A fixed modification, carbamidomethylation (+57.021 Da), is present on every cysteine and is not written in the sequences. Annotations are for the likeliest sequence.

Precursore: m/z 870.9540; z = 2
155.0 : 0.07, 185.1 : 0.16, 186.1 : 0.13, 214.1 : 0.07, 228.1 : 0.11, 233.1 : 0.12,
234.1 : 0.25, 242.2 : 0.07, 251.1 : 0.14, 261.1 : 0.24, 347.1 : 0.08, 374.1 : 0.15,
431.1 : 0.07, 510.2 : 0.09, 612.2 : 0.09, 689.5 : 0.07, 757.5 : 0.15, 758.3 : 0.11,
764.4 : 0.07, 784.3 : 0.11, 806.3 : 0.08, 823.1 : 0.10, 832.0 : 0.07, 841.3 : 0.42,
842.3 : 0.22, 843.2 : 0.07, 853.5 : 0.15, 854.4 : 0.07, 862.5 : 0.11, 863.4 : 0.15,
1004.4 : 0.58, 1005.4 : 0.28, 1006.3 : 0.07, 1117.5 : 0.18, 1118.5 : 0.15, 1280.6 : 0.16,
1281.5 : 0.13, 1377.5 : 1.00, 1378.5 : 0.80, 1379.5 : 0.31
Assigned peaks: 185.1 (y1), 784.3 (y7), 841.3 (y8), 1004.4 (y9), 1117.5 (y10), 1280.6 (y11), 1377.5 (y12), 689.5 (y12^2), 757.5 (y13^2), 228.1 (b2), 347.1 (b3-17), 842.3 (y8 iso1), 1005.4 (y9 iso1), 1118.5 (y10 iso1), 1281.5 (y11 iso1), 1378.5 (y12 iso1)
Candidate sequences:
1. LNK[+8.0142]PYIYGPTSQGER[+10.0083] (confidence 99%)
Molecular formula: C65[13C]12H119N15[15N]6O24; Protein match: General transcription and DNA repair factor IIH helicase/translocase subunit XPB (ERCC3, P19447); Protein positions: 575-589; Measured neutral mass: 1739.893 Da

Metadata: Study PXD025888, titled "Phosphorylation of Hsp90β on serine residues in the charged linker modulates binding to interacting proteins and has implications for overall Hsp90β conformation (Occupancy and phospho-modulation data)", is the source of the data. Taxonomy: Homo sapiens. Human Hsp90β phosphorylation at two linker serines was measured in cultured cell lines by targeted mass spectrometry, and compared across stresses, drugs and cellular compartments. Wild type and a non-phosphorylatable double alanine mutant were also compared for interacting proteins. Mass spectrometer used: Orbitrap Fusion. Low-resolution MS/MS; allow 0.5 m/z on fragment masses.